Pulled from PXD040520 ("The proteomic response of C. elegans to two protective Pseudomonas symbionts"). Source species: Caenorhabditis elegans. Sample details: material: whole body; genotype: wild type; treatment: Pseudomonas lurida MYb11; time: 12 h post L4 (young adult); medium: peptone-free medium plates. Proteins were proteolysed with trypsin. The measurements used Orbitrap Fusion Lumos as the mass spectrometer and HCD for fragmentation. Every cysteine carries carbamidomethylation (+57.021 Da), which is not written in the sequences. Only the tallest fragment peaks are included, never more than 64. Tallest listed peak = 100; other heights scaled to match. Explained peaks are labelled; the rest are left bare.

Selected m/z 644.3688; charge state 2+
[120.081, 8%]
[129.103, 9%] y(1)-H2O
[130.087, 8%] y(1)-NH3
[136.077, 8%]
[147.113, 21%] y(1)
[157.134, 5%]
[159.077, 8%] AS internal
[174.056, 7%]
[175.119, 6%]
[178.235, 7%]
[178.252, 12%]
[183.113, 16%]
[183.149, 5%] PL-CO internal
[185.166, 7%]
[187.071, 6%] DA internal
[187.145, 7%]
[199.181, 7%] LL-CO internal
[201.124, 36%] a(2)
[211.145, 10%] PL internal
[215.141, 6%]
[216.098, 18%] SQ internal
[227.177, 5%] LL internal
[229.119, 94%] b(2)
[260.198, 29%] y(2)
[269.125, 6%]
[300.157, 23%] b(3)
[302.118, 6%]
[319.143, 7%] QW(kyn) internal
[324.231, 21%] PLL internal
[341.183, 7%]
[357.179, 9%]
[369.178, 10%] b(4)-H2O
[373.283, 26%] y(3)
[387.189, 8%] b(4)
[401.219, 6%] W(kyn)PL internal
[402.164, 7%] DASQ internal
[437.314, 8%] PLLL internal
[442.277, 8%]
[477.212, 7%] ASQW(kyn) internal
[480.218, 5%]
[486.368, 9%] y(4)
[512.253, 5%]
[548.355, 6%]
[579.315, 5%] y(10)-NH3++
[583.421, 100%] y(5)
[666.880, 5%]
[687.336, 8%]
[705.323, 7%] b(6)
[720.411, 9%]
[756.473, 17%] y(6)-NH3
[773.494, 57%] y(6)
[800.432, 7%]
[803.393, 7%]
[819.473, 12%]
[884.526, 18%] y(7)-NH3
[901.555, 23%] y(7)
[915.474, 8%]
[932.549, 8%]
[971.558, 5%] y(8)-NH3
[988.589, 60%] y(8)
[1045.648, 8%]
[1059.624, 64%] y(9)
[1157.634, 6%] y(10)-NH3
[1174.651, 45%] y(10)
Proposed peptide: LDASQW(kyn)PLLLK (prob. 90%)
Mods: oxidation to kynurenine on W6
Monoisotopic mass: 1286.7234 Da
Precursor error: -0.3 ppm
Intensity explained: 79%
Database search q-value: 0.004
Species: Caenorhabditis elegans
Measured neutral mass: 1286.723 Da
Order not fixed by the main ion series: none